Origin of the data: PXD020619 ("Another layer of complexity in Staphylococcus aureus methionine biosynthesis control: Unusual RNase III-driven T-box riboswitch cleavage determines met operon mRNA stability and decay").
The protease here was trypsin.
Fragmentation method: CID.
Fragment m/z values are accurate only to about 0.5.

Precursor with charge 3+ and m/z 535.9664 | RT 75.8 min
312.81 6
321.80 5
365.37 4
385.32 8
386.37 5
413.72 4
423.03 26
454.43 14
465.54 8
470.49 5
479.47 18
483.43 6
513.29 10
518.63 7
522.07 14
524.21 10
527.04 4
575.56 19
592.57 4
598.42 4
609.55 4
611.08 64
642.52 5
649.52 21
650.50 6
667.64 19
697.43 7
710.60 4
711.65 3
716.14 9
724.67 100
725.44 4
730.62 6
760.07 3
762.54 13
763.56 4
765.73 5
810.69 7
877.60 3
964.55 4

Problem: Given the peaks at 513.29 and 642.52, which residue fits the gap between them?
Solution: The step is 129.23; glutamate (E) has residue mass 129.04 and matches it.

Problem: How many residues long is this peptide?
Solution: Peptide length = 13 residues.

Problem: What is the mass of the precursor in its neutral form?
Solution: 1604.877 Da, which is the difference m/z − 1.00728 multiplied by 3.

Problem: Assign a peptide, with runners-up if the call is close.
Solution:
1. RLDKESDIIIFEK (confidence 0.99)

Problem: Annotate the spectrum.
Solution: b5^2+ at 321.80, b6^2+ at 365.37, b3 at 385.32, b7^2+ at 423.03, b8^2+ at 479.47, b4 at 513.29, b10^2+ at 592.57, y10^2+ at 611.08, b5 at 642.52, y5 at 649.52, y5 iso1 at 650.50, b12^2+ at 730.62, y6 at 762.54, y6 iso1 at 763.56, y7 at 877.60, y8 at 964.55

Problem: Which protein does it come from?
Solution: Coenzyme A disulfide reductase (cdr, A6QFI1), residues 22 to 34.

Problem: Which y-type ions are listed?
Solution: y5, y6, y7, y8 and y10.

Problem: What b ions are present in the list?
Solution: b3, b4, b5, b6, b7, b8, b10 and b12.

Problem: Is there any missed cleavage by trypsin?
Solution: Number missed: 2, directly after R1 and K4.